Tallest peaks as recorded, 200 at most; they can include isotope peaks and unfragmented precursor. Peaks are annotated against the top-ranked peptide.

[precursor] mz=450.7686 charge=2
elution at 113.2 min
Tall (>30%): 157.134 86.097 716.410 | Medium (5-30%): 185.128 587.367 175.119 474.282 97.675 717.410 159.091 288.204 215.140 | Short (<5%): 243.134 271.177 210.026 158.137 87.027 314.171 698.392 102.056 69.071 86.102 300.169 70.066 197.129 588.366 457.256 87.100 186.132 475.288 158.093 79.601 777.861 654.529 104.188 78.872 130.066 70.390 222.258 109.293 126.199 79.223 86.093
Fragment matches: [(175.119, "y1"), (288.204, "y2"), (474.282, "y3"), (587.367, "y4"), (716.410, "y5"), (185.128, "b2"), (314.171, "b3"), (158.093, "y1-NH3"), (271.177, "y2-NH3"), (457.256, "y3-NH3"), (157.134, "a2"), (215.140, "internal IE-CO"), (243.134, "internal IE"), (300.169, "internal LW"), (86.097, "imm. L/I"), (102.056, "imm. E"), (159.091, "imm. W"), (87.100, "imm. L/I isotope"), (158.137, "a2 isotope"), (186.132, "b2 isotope"), (475.288, "y3 isotope"), (588.366, "y4 isotope"), (717.410, "y5 isotope")]
Potential peptides:
1. AIELWLR (prob. 99%)
Modifications: none
Formula: C43H69N11O10
Calculated monoisotopic mass: 899.5229 Da
Error: -0.3 ppm
Matched intensity: 88%
Backbone bonds with an ion: 5 of 6
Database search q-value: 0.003
Organism: Leishmania tarentolae
Precursor neutral mass: 899.523 Da
Order not fixed by the main ion series: A1-I2

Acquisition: Species listed for the study: Leishmania tarentolae and Trypanosoma cruzi cruzi. Protease used: trypsin. Instrument and fragmentation method: Q Exactive, HCD.